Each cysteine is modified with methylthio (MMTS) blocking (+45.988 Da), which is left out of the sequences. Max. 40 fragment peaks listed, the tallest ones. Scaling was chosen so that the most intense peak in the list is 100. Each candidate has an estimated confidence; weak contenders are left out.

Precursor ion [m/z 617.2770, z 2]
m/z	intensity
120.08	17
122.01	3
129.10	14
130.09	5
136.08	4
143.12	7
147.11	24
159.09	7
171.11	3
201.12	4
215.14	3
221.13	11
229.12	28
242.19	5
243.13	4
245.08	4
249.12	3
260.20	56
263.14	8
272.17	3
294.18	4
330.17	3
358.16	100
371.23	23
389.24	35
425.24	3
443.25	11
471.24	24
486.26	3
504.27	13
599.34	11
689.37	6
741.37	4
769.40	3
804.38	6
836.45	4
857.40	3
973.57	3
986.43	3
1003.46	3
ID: ETCLNWFFK (prob. 90%)
Modified residues: only the fixed ones
Calculated monoisotopic mass: 1232.5358 Da
Precursor error: +2.9 ppm
Cleavages seen: 4 of 8
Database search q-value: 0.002
Observed mass: 1232.539 Da
Identified fragments:
147.11,y1
294.18,y2
741.37,y5
1003.46,y7
129.10,y1-H2O
130.09,y1-NH3
986.43,y7-NH3
120.08,imm F
159.09,imm W

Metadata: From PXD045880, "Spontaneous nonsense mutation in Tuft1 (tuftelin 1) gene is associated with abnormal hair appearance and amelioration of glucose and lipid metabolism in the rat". The sample is from Rattus norvegicus. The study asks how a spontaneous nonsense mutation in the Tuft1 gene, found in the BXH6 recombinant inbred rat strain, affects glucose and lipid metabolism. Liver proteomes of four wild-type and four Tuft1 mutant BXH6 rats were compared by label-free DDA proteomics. Recorded for this sample: strain: BXH6 recombinant inbred; material: liver; genotype: wild type. Peptides were produced with trypsin as the protease. The measurements used Orbitrap Exploris 480 as the mass spectrometer and HCD for fragmentation.